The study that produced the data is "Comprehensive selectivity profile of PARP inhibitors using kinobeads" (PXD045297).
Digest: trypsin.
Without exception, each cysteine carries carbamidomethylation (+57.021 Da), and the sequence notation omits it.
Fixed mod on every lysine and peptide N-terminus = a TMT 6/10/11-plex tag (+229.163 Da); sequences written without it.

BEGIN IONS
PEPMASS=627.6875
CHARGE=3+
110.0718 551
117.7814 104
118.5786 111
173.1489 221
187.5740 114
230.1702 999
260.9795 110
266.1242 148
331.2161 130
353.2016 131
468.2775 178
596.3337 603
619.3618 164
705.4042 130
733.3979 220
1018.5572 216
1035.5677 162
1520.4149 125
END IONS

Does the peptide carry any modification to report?
No reportable modification.

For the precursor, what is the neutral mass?
Neutral mass: 1880.041 Da; formula: (m/z − 1.00728) × 3.

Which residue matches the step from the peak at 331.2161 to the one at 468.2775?
The peaks are 137.0614 apart, matching histidine (H) with residue mass 137.0589.

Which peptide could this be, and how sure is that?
{"THQHIPYRENK": "99%"}

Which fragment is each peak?
m/z 619.3618: y3
m/z 1035.5677: y6
m/z 331.2161: b1
m/z 468.2775: b2
m/z 596.3337: b3
m/z 733.3979: b4
m/z 1018.5572: y6-NH3
m/z 266.1242: internal HQ
m/z 110.0718: imm. H
m/z 230.1702: tag ion

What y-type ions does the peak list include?
y3 and y6.

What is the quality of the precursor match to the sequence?
The calculated m/z comes out at 627.6880, for an error of -0.8 ppm.

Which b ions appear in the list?
b1, b2, b3 and b4.